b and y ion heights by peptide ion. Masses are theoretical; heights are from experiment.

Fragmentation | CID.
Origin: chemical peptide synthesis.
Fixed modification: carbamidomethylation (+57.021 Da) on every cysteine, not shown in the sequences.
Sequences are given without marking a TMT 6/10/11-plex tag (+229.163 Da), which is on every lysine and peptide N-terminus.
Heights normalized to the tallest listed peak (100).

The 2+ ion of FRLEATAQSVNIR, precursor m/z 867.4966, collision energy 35
288.20   3 "y2"
377.24   7 "b1"
394.22   5 "y7^2"
402.25   3 "y3"
501.31   4 "y4"
509.80   2 "b7^2"
533.34   13 "b2"
573.83   13 "b8^2"
588.35   6 "y5"
601.33   4 "y11^2"
617.34   22 "b9^2"
646.42   6 "b3"
666.88   12 "b10^2"
679.38   8 "y12^2"
716.40   9 "y6"
723.90   100 "b11^2"
775.47   42 "b4"
780.44   36 "b12^2"
787.44   11 "y7"
846.50   36 "b5"
888.49   8 "y8"
947.55   4 "b6"
959.53   60 "y9"
1018.59   7 "b7"
1088.57   15 "y10"
1146.65   11 "b8"
1201.65   36 "y11"
1233.68   5 "b9"
1332.75   10 "b10"
1357.75   1 "y12"
1446.79   15 "b11"
1559.87   19 "b12"

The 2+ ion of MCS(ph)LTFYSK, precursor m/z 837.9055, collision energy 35
361.21   25 "b1"
376.28   39 "y1"
463.31   54 "y2"
494.29   1 "y6^2"
521.24   31 "b2"
577.79   7 "y7^2"
626.37   62 "y3"
657.80   2 "y8^2"
688.24   3 "b3"
773.44   86 "y4"
801.32   29 "b4"
874.49   70 "y5"
902.37   6 "b5"
987.57   100 "y6"
1049.44   8 "b6"
1154.57   11 "y7"
1212.50   21 "b7"
1299.54   3 "b8"
1314.60   6 "y8"

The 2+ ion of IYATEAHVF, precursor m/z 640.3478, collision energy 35
237.13   1 "y4^2"
402.21   2 "y3"
473.25   4 "y4"
508.27   100 "b7^2"
557.81   70 "b8^2"
807.45   10 "b5"
878.48   28 "b6"
1015.54   3 "b7"

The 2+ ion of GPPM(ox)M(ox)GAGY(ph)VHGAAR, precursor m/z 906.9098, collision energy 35
287.19   27 "b1"
317.19   4 "y3"
374.21   27 "y4"
384.24   5 "b2"
427.19   5 "y7^2"
455.70   1 "y8^2"
481.30   1 "b3"
491.22   2 "y9^2"
511.27   41 "y5"
593.25   4 "y11^2"
610.34   19 "y6"
628.33   21 "b4"
666.76   1 "y12^2"
715.29   22 "y13^2"
720.31   7 "b11^2"
748.82   5 "b12^2"
763.82   100 "y14^2"
775.37   23 "b5"
784.34   13 "b13^2"
819.85   20 "b14^2"
832.39   11 "b6"
853.37   83 "y7"
910.39   7 "y8"
960.45   2 "b8"
981.43   13 "y9"
1038.45   28 "y10"
1185.49   16 "y11"
1203.48   10 "b9"
1302.55   17 "b10"
1332.52   4 "y12"
1429.58   9 "y13"
1439.60   14 "b11"
1496.63   7 "b12"
1526.63   26 "y14"
1567.66   6 "b13"
1638.70   13 "b14"

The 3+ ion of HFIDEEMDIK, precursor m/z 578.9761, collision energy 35
314.19   1 "b3^2"
367.23   2 "b1"
368.22   4 "y4^2"
371.71   6 "b4^2"
376.28   60 "y1"
432.74   1 "y5^2"
436.23   7 "b5^2"
489.36   23 "y2"
497.26   1 "y6^2"
500.75   35 "b6^2"
514.30   3 "b2"
554.77   3 "y7^2"
566.27   35 "b7^2"
604.39   33 "y3"
611.32   1 "y8^2"
623.78   100 "b8^2"
627.38   5 "b3"
680.33   34 "b9^2"
684.85   2 "y9^2"
735.43   11 "y4"
742.41   3 "b4"
864.47   2 "y5"
871.45   3 "b5"
1000.49   6 "b6"
1246.56   1 "b8"

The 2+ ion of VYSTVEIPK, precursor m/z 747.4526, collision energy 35
329.24   14 "b1"
376.28   18 "y1"
473.33   100 "y2"
492.30   14 "b2"
579.33   11 "b3"
586.41   18 "y3"
680.38   18 "b4"
715.46   39 "y4"
779.45   18 "b5"
814.52   11 "y5"
908.49   64 "b6"
915.57   11 "y6"
1002.60   18 "y7"
1021.58   50 "b7"
1165.67   21 "y8"

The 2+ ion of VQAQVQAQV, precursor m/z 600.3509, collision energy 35
246.14   21 "y2"
317.18   21 "y3"
329.24   12 "b1"
445.24   33 "y4"
457.30   9 "b2"
528.33   12 "b3"
544.31   18 "y5"
656.39   58 "b4"
672.37   6 "y6"
743.40   3 "y7"
755.46   100 "b5"
871.46   6 "y8"
883.52   88 "b6"
954.56   73 "b7"

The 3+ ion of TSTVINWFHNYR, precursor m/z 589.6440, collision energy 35
175.12   7 "y1"
295.15   25 "y4^2"
331.22   6 "b1"
338.18   11 "y2"
368.68   21 "y5^2"
418.25   6 "b2"
452.23   41 "y3"
461.72   18 "y6^2"
518.74   32 "y7^2"
519.30   45 "b3"
575.28   59 "y8^2"
589.28   1 "y4"
618.37   100 "b4"
624.82   3 "y9^2"
658.35   32 "b9^2"
675.34   4 "y10^2"
715.37   23 "b10^2"
718.86   3 "y11^2"
731.45   54 "b5"
736.35   87 "y5"
796.91   10 "b11^2"
845.49   73 "b6"
922.43   34 "y6"
1031.57   13 "b7"
1036.47   27 "y7"
1149.56   3 "y8"
1178.64   7 "b8"

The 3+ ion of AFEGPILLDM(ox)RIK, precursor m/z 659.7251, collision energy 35
376.28   17 "y1"
396.75   100 "y4^2"
700.93   17 "y10^2"
1185.67   50 "b9"

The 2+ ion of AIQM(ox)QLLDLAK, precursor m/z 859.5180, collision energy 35
376.28   43 "y1"
414.29   14 "b2"
447.31   29 "y2"
542.35   14 "b3"
560.40   100 "y3"
675.42   29 "y4"
788.51   29 "y5"
817.44   14 "b5"
901.59   14 "y6"
930.53   14 "b6"
1158.64   57 "b8"
1342.76   14 "b10"

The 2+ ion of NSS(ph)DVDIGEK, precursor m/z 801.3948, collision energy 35
344.21   12 "b1"
376.28   28 "y1"
431.25   8 "b2"
505.32   8 "y2"
562.34   30 "y3"
586.28   3 "y8^2"
598.24   8 "b3"
629.79   3 "y9^2"
675.42   100 "y4"
713.27   28 "b4"
790.45   19 "y5"
812.34   6 "b5"
889.52   45 "y6"
927.37   45 "b6"
1004.55   30 "y7"
1040.45   16 "b7"
1097.47   3 "b8"
1171.54   3 "y8"
1226.51   12 "b9"
1258.58   5 "y9"

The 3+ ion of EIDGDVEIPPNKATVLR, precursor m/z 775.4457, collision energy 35
359.21   5 "b1"
458.81   5 "y6^2"
472.30   5 "b2"
488.32   2 "y4"
515.83   2 "y7^2"
559.36   5 "y5"
564.36   5 "y8^2"
587.32   28 "b3"
612.88   100 "y9^2"
644.35   5 "b4"
669.43   26 "y10^2"
733.95   16 "y11^2"
759.37   49 "b5"
783.48   23 "y12^2"
841.00   5 "y13^2"
858.44   7 "b6"
869.51   33 "y14^2"
916.61   5 "y6"
919.01   2 "b13^2"
927.02   5 "y15^2"
969.53   2 "b14^2"
983.56   9 "y16^2"
987.48   33 "b7"
1030.66   5 "y7"
1075.61   16 "b16^2"
1100.57   28 "b8"
1127.71   7 "y8"
1224.76   26 "y9"